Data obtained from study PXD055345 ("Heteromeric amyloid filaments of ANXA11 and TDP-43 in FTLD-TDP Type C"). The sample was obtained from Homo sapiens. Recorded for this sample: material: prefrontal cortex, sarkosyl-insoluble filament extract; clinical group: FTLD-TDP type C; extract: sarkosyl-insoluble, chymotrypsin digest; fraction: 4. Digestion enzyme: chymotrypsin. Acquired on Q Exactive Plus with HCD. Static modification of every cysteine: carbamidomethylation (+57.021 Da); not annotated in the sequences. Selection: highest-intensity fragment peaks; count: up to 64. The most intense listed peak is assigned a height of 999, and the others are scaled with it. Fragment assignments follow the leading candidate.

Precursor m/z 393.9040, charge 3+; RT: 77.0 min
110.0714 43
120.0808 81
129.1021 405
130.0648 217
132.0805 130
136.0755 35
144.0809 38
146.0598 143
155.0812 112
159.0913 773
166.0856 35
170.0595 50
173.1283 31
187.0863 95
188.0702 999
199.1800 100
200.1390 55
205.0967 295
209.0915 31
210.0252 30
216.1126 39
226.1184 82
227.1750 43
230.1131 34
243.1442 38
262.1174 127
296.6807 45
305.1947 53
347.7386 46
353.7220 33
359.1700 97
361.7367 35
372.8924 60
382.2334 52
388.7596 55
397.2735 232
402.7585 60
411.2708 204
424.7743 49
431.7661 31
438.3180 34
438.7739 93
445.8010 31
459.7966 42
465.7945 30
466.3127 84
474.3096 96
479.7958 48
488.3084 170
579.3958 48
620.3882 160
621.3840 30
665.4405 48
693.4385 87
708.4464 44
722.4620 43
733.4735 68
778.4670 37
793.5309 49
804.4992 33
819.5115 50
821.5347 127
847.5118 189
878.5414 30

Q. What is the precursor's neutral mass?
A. Result 1178.690 Da; calc: (m/z − 1.00728) × 3.

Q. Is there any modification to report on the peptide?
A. Nope.

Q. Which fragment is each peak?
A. 205.10 = y1 +W, 262.12 = y2 +G, 359.17 = y3 +P, 243.14 = b2 +KN, 305.19 = b5^2+ +IPR, 722.46 = b6 +L, 361.74 = b6^2+, 821.53 = b7 +V, 411.27 = b7^2+, 459.80 = b8^2+ +P, 488.31 = b9^2+ +G, 187.09 = y1-18, 226.12 = b2-17, 296.68 = b5-17^2+, 402.76 = b7-17^2+, 479.80 = b9-17^2+, 466.31 = internal PRLV, 620.39 = internal PRLVPG, 159.09 = immonium W

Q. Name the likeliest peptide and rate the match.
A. KNIPRLVPGW
Confidence: 0.99
Next best: none

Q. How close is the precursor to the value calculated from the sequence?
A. -1.9 ppm, based on a calculated m/z of 393.9047.

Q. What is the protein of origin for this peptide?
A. Isocitrate dehydrogenase [NADP], mitochondrial (IDH2, P48735), residues 155 to 164.

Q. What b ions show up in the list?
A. b2, b5, b6, b7, b8 and b9.

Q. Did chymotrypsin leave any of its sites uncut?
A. Missed cleavage count: 1; located after L6.